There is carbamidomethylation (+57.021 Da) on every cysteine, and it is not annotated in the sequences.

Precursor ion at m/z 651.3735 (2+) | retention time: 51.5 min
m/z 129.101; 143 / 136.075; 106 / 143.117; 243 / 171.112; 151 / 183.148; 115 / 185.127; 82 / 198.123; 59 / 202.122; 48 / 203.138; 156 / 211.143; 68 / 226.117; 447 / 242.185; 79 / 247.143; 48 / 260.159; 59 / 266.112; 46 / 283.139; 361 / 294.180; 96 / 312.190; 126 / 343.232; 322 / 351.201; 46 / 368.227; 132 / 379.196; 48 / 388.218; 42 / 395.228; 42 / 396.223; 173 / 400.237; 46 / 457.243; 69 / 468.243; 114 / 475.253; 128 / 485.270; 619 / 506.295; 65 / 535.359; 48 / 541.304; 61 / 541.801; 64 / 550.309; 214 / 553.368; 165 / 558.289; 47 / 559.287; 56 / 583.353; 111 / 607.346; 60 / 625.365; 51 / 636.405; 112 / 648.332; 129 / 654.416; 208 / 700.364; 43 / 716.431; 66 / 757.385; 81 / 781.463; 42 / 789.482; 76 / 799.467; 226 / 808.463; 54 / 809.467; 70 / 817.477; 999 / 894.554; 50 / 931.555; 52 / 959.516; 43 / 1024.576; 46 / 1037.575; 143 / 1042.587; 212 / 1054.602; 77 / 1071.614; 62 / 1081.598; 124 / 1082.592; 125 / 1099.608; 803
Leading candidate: KLTPITYPQGLA, probability 0.99
Chemical formula: C61H100N14O17 | Calculated monoisotopic mass: 1300.7391 Da | Precursor error: -5.1 ppm | Matched intensity: 82% | Bonds covered: 8 of 11 | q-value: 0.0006 | Source protein: Ras-related C3 botulinum toxin substrate 1 (Rac1, P63001) | Protein positions: 133-144
Assignments: imm. Y (136.075), internal GL-CO (143.117), internal GL (171.112), internal PI-CO (183.148), y2-H2O (185.127), internal PQ-CO (198.123), y2 (203.138), internal PI (211.143), internal PQ (226.117), b2 (242.185), y3 (260.159), internal PQG (283.139), internal LTP-H2O (294.180), internal LTP (312.190), b3 (343.232), y4 (388.218), internal PQGL (396.223), b7-H2O²⁺ (400.237), y5-NH3 (468.243), internal PITY (475.253), y5 (485.270), b5-H2O (535.359), b10-H2O²⁺ (541.304), b10-H2O²⁺ 13C (541.801), b10²⁺ (550.309), b5 (553.368), b6-H2O (636.405), y6 (648.332), b6 (654.416), internal PITYPQ (700.364), a7 (789.482), b7-H2O (799.467), b7 (817.477), y9 (959.516), b9-H2O (1024.576), b9 (1042.587), a10 (1071.614), b10-H2O (1081.598), b10-NH3 (1082.592), b10 (1099.608)

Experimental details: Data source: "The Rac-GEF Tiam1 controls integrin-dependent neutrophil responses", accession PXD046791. The origin of the sample is Mus musculus. Sample conditions: material: neutrophils; treatment: fMLP; bait GST-Rac1-G15A; extract: GST-Rac1-G15A pull-down, high-pH reversed-phase fractions. Peptides were produced with trypsin as the protease. The instrument was Orbitrap Fusion Lumos, and the fragmentation method was HCD.